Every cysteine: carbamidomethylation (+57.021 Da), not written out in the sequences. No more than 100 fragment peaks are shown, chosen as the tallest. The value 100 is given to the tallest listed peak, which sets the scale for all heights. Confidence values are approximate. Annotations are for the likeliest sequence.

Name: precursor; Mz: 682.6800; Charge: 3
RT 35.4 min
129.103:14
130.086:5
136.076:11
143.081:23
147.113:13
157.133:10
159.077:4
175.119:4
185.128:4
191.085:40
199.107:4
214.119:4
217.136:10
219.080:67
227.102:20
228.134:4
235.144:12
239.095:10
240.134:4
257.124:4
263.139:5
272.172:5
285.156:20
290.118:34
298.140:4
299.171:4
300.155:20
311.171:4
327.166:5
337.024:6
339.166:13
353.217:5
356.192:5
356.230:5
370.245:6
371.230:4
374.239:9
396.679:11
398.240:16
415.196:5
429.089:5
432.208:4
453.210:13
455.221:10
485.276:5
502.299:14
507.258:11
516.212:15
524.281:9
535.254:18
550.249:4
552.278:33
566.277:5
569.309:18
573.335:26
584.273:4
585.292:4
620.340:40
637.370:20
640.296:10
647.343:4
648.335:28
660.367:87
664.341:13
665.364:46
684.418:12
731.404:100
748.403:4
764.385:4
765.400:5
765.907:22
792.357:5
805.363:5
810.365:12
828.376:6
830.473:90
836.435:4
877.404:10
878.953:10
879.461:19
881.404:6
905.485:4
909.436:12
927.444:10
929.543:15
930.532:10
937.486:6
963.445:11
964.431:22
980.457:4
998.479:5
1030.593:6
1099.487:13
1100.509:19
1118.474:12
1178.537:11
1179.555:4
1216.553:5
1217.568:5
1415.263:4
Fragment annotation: 147.11 (y1 +K), 374.24 (y3 +QV), 502.30 (y4 +Q), 573.34 (y5 +A), 660.37 (y6 +S), 731.40 (y7 +A), 830.47 (y8 +V), 929.54 (y9 +V), 1030.59 (y10 +T), 765.91 (y15^2), 878.95 (y17^2 +PE), 219.08 (b2 +SM), 290.12 (b3 +A), 516.21 (b5 +PE), 1216.55 (b12), 129.10 (y1-H2O), 130.09 (y1-NH3), 356.23 (y3-H2O), 485.28 (y4-NH3), 191.09 (a2), 159.08 (int(AS)), 199.11 (int(PT)), 227.10 (int(PE)), 228.13 (int(QV)), 257.12 (int(QQ)), 298.14 (int(APE)), 327.17 (int(PTQ)), 356.19 (int(QQV)), 371.23 (int(TVVA)), 415.20 (int(SAQQ)), 640.30 (int(PEPTQS)), 879.46 (y17^2 M+1)
Potential peptides:
  SMAPEPTQSSTVVASAQQVK (secure)
PTMs: none
Formula: C85H144N24O32S
Share of listed intensity explained: 48%
From protein: Bridge-like lipid transfer protein family member 3B (BLTP3B, A0JNW5)
Protein positions: 273-292
Measured neutral mass: 2045.018 Da
Stretches of unproven order: S1-M2, P4-E5, P6-S10, Q18-V19

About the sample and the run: Organism: Homo sapiens. The proteins underwent trypsin digestion. Fragmentation: HCD.